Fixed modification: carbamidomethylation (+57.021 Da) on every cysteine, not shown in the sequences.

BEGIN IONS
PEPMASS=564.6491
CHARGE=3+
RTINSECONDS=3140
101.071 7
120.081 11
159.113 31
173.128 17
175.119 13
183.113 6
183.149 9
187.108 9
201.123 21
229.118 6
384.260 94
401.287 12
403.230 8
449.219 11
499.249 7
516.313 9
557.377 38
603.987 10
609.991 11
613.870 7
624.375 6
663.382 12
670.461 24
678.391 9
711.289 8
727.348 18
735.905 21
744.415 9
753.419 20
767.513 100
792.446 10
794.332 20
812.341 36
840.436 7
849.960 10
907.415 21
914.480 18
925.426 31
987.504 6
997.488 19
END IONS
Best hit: SVEEHETLPLK[Formyl]IIR (fairly confident, 90%)
Mods: formylation on K11
Elemental formula: C75H126N20O24
Calculated monoisotopic mass: 1690.9254 Da
Source protein: Zinc finger protein sdc-3 (sdc-3, P34706)
Location: 1788-1801
Taxon: Caenorhabditis elegans
Measured neutral mass: 1690.925 Da
Order taken from the database: S1-V2, H5-E6
Annotation: y6 (767.513), y6²⁺ (384.260), y4 (557.377), b7 (812.341), b8 (925.426), a2 (159.113), y5 (670.461), b8-H2O (907.415), VE-CO internal (201.123), y12²⁺ (753.419), b7-H2O (794.332), y1 (175.119), y3 (401.287), b2 (187.108), y12-H2O²⁺ (744.415), b6 (711.289), y10²⁺ (624.375), VE internal (229.118)

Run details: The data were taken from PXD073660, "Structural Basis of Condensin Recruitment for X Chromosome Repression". Origin (species): Caenorhabditis elegans. The study asks how the C. elegans dosage compensation condensin IDC is recruited to the X chromosomes and identifies SDC-3 as an adaptor binding the DPY-27 elbow. Purified recombinant condensin IDC subcomplexes and SDC-3 fragments were cross-linked with BS3 and analysed by cross-linking mass spectrometry to support cryo-EM structural modelling. Experimental condition: treatment: BS3 cross-linking; dose: 0.5 mM BS3; extract: in-gel trypsin digest of cross-linked bands. Digested with trypsin. The spectra were recorded on Orbitrap Ascend.